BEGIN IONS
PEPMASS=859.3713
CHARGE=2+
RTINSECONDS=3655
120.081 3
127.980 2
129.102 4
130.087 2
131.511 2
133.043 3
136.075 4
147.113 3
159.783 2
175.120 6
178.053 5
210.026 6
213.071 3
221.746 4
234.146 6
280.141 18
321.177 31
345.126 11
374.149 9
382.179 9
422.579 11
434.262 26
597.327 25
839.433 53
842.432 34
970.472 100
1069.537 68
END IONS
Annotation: 129.102 = y1-H2O; 130.087 = y1-NH3; 133.043 = a1; 136.075 = immonium Y; 147.113 = y1; 234.146 = y2; 321.177 = y3; 345.126 = b3; 374.149 = MNQ internal; 434.262 = y4; 597.327 = y5; 839.433 = y7; 970.472 = y8; 1069.537 = y9
Interpretation: C[Carbamidomethyl]PSGSC[Carbamidomethyl]VMNQYLSSK (confidence 0.99)
Mods: carbamidomethylation on C1 and carbamidomethylation on C6 | Molecular formula: C69H112N20O25S3 | Calculated mass: 1716.7270 Da | Precursor mass error: +0.6 ppm | Source protein: ADAM DEC1 (ADAMDEC1, O15204) | Measured neutral mass: 1716.728 Da | Order taken from the database: C1-S3, G4-C6, N9-Q10

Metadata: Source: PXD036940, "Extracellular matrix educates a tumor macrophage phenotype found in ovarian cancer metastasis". In terms of species, the sample is from Homo sapiens. The sample: clinical group: ovarian cancer metastasis; extract: ECM enrichment, urea solubilization, trypsin digest. enzyme=trypsin. The measurements were made on Q Exactive.